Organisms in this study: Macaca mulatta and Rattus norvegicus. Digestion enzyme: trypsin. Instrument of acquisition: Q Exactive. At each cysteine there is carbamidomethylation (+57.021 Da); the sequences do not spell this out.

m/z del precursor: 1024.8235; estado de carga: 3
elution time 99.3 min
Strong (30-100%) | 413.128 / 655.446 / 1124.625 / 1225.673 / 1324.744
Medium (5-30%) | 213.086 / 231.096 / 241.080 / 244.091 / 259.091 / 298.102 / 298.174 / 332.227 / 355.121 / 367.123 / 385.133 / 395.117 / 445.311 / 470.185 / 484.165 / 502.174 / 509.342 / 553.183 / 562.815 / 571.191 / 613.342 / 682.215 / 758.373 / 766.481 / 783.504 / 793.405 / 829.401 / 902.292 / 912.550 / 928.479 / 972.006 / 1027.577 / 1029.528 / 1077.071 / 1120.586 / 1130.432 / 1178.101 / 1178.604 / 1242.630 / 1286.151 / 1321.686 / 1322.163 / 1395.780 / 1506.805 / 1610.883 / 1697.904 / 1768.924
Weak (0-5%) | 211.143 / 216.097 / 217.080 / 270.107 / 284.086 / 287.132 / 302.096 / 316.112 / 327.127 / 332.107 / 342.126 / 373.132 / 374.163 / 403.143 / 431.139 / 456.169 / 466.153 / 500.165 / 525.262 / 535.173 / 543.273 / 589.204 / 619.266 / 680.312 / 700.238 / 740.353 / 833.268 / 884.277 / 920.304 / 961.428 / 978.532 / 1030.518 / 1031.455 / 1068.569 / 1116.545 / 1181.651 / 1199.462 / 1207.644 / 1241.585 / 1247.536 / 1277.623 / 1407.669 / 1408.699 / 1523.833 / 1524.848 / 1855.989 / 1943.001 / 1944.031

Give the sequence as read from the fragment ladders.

The neutral mass is 3071.449 Da for the 3+ precursor at m/z 1024.8235.

Stepping through the y ions from the C-terminus, beginning from water plus a proton (19.018):
y 332.227: +313.209 = an open gap
y 445.311: +113.084 = L/I
y 655.446: +210.135 = a gap, perhaps L/I + P
y 783.504: +128.058 = Q
y 912.550: +129.046 = E
y 1027.577: +115.027 = D
y 1124.625: +97.048 = P
y 1225.673: +101.048 = T
y 1324.744: +99.071 = V
y 1395.780: +71.036 = A
y 1523.833: +128.053 = Q
y 1610.883: +87.050 = S
y 1697.904: +87.021 = S
y 1768.924: +71.020 = A
y 1943.001: +174.077 = perhaps S + S
How far from the last y ion to MH+? 1129.45 = an open gap

In the b series, reading runs from the N-terminus and begins at a proton (1.007):
b2 259.091: +258.084 = perhaps E + E
b3 316.112: +57.021 = G
b4 431.139: +115.027 = D
b5 502.174: +71.035 = A
b6 589.204: +87.030 = S
b8 833.268: +244.064 = a gap, perhaps D + E
b9 920.304: +87.036 = S
b11 1130.432: +210.128 = a gap, perhaps L/I + P

Putting the steps together: [gap 258.084]GDAS[gap 244.064]S[gap 210.128][gap 174.077]ASSQAVTPDEQ[gap 210.135]L[gap 313.209]. This is not a full sequence. L stands for leucine or isoleucine, which have the same mass.

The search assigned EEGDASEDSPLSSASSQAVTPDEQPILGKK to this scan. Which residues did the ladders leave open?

258.084 Da is EE, whose residues add up to 258.085.
244.064 Da is ED, whose residues add up to 244.070.
210.128 Da is PL, whose residues add up to 210.137.
174.077 Da is SS, whose residues add up to 174.064.
210.135 Da is PI, whose residues add up to 210.137.
313.209 Da is GKK, whose residues add up to 313.211.
Its calculated mass is 3071.442 Da, and the precursor gives 3071.449.

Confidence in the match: 99%
Peaks accounted for:
211.14 → PL internal
213.09 → PD internal
216.10 → SQ internal
217.08 → SE internal
231.10 → a2
241.08 → b2-H2O
244.09 → GDA internal
259.09 → b2
284.09 → EGD-H2O internal
287.13 → SQA internal
298.10 → b3-H2O
298.17 → SPL internal
302.10 → EGD internal
316.11 → b3
332.11 → SED internal
332.23 → y3
342.13 → PDE internal
355.12 → DEQ-H2O internal
373.13 → DEQ internal
374.16 → ASSQ internal
403.14 → a4
413.13 → b4-H2O
431.14 → b4
445.31 → y4
470.19 → PDEQ internal
484.17 → b5-H2O
502.17 → b5
509.34 → PILGK internal
543.27 → PLSSAS internal
562.82 → y10 2+
571.19 → b6-H2O
589.20 → b6
613.34 → y11 2+
655.45 → y6
700.24 → b7-H2O
766.48 → y7-NH3
783.50 → y7
833.27 → b8
902.29 → b9-H2O
912.55 → y8
920.30 → b9
928.48 → y18 2+
972.01 → y19 2+
1027.58 → y9
1068.57 → y21-NH3 2+
1077.07 → y21 2+
1120.59 → y22 2+
1124.63 → y10
1130.43 → b11
1178.10 → y23 2+
1178.60 → y23 2+ isotope
1199.46 → b12-H2O
1207.64 → y11-H2O
1225.67 → y11
1242.63 → y24 2+
1277.62 → y25-NH3 2+
1286.15 → y25 2+
1324.74 → y12
1395.78 → y13
1407.67 → y28 2+
1506.81 → y14-NH3
1523.83 → y14
1524.85 → y14 isotope
1610.88 → y15
1697.90 → y16
1768.92 → y17
1855.99 → y18
1943.00 → y19